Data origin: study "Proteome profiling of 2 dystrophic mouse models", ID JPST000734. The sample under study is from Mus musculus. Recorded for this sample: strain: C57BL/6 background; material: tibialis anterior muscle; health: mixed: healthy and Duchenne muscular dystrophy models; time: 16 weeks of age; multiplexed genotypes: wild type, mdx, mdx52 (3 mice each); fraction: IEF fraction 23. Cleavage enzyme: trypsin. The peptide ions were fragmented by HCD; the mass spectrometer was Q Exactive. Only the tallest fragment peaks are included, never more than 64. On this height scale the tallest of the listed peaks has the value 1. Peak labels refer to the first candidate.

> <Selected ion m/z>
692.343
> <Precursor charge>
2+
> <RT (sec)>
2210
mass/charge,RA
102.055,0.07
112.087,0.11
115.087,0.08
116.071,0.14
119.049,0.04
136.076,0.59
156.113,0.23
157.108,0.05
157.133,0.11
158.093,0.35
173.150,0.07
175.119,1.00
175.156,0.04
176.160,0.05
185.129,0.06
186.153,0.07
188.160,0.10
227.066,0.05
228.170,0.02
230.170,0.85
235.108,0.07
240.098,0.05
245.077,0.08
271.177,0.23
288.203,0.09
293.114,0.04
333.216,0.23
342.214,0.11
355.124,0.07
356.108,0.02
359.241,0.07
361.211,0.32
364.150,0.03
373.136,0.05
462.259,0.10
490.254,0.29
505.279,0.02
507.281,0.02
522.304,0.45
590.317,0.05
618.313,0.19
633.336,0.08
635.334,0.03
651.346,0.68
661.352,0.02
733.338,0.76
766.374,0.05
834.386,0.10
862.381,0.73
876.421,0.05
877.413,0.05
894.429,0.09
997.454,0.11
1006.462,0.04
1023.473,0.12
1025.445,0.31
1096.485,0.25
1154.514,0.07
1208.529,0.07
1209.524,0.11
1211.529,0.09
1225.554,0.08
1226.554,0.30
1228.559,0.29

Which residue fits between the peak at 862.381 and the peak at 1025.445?
Delta = 163.064; match: tyrosine (Y) (residue mass 163.063).

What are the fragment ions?
  102.055 immonium E
  112.087 immonium R-NH3
  136.076 immonium Y
  157.108 y1-H2O
  157.133 int(AL-CO)
  158.093 y1-NH3
  175.119 y1
  185.129 int(AL)
  227.066 int(DE-H2O)
  230.170 tag ion
  235.108 int(YA)
  245.077 int(DE)
  271.177 y2-NH3
  288.203 y2
  293.114 int(EY)
  333.216 a1
  342.214 y3-NH3
  355.124 int(EQD-H2O)
  359.241 y3
  361.211 b1
  364.150 int(EYA)
  373.136 int(EQD)
  462.259 a2
  490.254 b2
  505.279 y4-NH3
  522.304 y4
  590.317 a3
  618.313 b3
  633.336 y5-H2O
  651.346 y5
  733.338 b4
  766.374 y6
  834.386 a5
  862.381 b5
  876.421 y7-H2O
  877.413 y7-NH3
  894.429 y7
  997.454 a6
  1023.473 y8
  1025.445 b6
  1096.485 b7

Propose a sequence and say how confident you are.
(tmt)-MEQDEYALR
P(correct): 0.99